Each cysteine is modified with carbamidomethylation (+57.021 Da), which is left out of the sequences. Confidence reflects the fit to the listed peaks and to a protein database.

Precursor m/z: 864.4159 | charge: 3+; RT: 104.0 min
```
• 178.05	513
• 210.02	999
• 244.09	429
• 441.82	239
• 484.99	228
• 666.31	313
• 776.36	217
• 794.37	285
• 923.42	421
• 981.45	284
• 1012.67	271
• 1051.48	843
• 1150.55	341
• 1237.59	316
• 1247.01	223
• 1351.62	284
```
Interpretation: ENIGENKDVLQNSVQEQFSAADR [90%]
Modifications: none; Molecular formula: C107H171N33O42; Cleavages seen: 8 of 22; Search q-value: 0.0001; Neutral mass: 2590.226 Da
Fragment matches:
  244.09 b_2
  666.31 y_6
  776.36 y_7-H2O
  794.37 y_7
  923.42 y_8
  981.45 b_9-H2O
  1051.48 y_9
  1150.55 y_10
  1237.59 y_11
  1351.62 y_12

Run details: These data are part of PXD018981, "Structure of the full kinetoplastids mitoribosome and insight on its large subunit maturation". The study's record names Leishmania tarentolae and Trypanosoma cruzi cruzi. Proteins were subjected to digestion with trypsin. The measurements were made on Q Exactive.